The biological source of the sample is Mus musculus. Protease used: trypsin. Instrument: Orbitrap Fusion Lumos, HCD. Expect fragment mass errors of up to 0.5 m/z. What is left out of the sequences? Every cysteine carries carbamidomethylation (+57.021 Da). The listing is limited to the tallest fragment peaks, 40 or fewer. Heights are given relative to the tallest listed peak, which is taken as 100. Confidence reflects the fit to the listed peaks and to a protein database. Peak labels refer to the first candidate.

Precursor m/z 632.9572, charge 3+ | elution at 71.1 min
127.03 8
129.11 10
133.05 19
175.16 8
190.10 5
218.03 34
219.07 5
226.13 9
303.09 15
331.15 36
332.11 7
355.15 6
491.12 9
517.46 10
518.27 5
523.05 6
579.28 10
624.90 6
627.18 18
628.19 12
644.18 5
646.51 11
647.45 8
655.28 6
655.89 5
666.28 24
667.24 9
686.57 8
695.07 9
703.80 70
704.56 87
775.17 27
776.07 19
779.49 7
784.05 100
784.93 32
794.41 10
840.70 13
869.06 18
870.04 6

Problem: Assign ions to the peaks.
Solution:
y1 +R: 175.16
y5: 579.28
y6 +S: 666.28
y7 +K: 794.41
y11^2+: 655.28
y12^2+ +P: 703.80
y13^2+ +C: 784.05
y13^3+: 523.05
y14^2+ +I: 840.70
y15^2+ +G: 869.06
b2 +CG: 218.03
b3 +I: 331.15
b4 +C: 491.12
y11-H2O^2+: 646.51
a1: 133.05
a2: 190.10
a3: 303.09
prec-H2O^3+: 627.18
y6 isotope: 667.24

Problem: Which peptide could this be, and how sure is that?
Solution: CGICPQEEEKSGFSLR
Assignment confidence: 0.99

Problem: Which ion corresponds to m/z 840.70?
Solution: The signal at m/z 840.70 is annotated y14^2+: the last 14 residues (ICPQEEEKSGFSLR), charge 2+.

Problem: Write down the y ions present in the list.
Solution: y1, y5, y6, y7, y11, y12, y13, y14 and y15.

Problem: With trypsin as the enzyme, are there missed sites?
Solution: Missed sites: 1, after K10.

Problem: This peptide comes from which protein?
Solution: SPOC domain-containing protein 1 (Spocd1, B1ASB6), residues 107 to 122.